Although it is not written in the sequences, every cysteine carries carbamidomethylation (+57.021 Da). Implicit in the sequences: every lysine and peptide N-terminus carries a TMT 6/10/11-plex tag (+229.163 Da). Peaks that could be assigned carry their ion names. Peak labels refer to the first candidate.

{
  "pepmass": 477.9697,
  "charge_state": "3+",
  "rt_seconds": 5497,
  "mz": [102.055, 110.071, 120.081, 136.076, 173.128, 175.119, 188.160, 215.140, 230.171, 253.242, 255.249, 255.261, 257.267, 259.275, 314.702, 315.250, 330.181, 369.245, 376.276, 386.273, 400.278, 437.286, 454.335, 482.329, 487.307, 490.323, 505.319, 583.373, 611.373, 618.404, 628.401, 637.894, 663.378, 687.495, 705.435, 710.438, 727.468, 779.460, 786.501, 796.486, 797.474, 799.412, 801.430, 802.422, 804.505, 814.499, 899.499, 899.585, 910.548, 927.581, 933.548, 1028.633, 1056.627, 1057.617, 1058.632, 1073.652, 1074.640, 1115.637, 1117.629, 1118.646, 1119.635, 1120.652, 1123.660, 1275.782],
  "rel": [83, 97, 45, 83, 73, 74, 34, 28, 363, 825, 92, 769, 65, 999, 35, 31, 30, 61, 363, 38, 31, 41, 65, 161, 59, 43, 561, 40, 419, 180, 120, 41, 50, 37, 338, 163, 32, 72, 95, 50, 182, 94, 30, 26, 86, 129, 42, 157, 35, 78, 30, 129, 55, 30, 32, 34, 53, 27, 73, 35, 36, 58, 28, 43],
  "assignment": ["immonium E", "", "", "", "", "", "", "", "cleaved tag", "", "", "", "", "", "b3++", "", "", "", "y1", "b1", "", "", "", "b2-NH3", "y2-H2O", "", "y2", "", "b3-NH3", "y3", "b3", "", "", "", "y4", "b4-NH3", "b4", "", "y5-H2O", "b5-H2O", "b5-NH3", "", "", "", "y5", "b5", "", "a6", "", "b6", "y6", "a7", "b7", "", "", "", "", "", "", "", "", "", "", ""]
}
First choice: RIEVSLEK [99%]
PTMs: only the fixed ones
Theoretical neutral mass: 1430.8863 Da
Intensity explained: 47%
Cleavages seen: 7 of 7
Protein: C1q domain-containing protein (MGAL_10B058542, A0A8B6DVP0)
Location: 64-71
Precursor neutral mass: 1430.887 Da
Order not fixed by the main ion series: none

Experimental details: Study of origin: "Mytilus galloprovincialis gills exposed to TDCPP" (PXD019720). Sample from Mytilus galloprovincialis. Sample details: run type: fraction series; material: gills; mixed conditions: control, solvent control (acetone) and TDCPP 10 µg/L at 7 and 28 days; extract: high pH reversed-phase peptide fraction; fraction: fraction 5. The protease used was trypsin. Analysis was carried out on LTQ Orbitrap Elite.